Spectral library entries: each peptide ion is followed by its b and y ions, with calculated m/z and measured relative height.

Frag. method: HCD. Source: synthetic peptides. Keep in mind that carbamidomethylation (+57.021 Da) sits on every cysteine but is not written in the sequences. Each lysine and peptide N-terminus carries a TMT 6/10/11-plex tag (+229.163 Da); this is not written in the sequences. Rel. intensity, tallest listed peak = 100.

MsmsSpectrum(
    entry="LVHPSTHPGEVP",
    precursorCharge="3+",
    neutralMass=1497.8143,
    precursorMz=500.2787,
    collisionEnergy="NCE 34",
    mass_to_charge=np.array([116.071,215.139,290.194,343.254,382.237,432.761,442.323,501.290,578.327,579.382,642.849,692.383,864.514,1001.573]),
    i=np.array([79.0,9.0,9.0,13.0,5.0,5.0,46.0,46.0,13.0,54.0,100.0,14.0,11.0,12.0]),
    ion=["y1","y2","b3++","b1","b5++","b6++","b2","b7++","b9++","b3","b10++","b11++","b6","b7"]
)

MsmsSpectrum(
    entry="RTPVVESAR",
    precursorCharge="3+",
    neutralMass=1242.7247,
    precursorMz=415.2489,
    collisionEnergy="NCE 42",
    mass_to_charge=np.array([175.119,193.639,244.163,246.156,333.188,342.224,386.271,391.758,456.279,462.231,561.299,660.367,683.440,757.420]),
    i=np.array([100.0,27.0,11.0,13.0,66.0,19.0,11.0,21.0,36.0,77.0,89.0,18.0,12.0,47.0]),
    ion=["y1","b1++","b2++","y2","y3","b4++","b1","b5++","b6++","y4","y5","y6","b4","y7"]
)

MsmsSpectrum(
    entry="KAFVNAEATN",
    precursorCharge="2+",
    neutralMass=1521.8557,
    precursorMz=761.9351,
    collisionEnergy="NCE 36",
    mass_to_charge=np.array([133.061,234.108,305.146,509.826,545.345,587.428,609.866,645.385,658.465,695.908,805.534,904.602,1018.645,1089.682,1218.725]),
    i=np.array([19.0,20.0,2.0,64.0,47.0,7.0,100.0,41.0,4.0,7.0,6.0,4.0,5.0,3.0,4.0]),
    ion=["y1","y2","y3","b5++","b6++","b1","b7++","b8++","b2","b9++","b3","b4","b5","b6","b7"]
)

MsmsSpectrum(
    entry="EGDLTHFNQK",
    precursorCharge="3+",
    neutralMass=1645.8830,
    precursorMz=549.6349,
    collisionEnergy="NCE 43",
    mass_to_charge=np.array([359.213,376.276,416.234,441.730,451.756,504.334,531.261,616.335,618.377,644.345,745.393,765.446]),
    i=np.array([22.0,42.0,5.0,8.0,3.0,20.0,100.0,6.0,35.0,48.0,51.0,26.0]),
    ion=["b1","y1","b2","b6++","y5++","y2","b3","y8++","y3","b4","b5","y4"]
)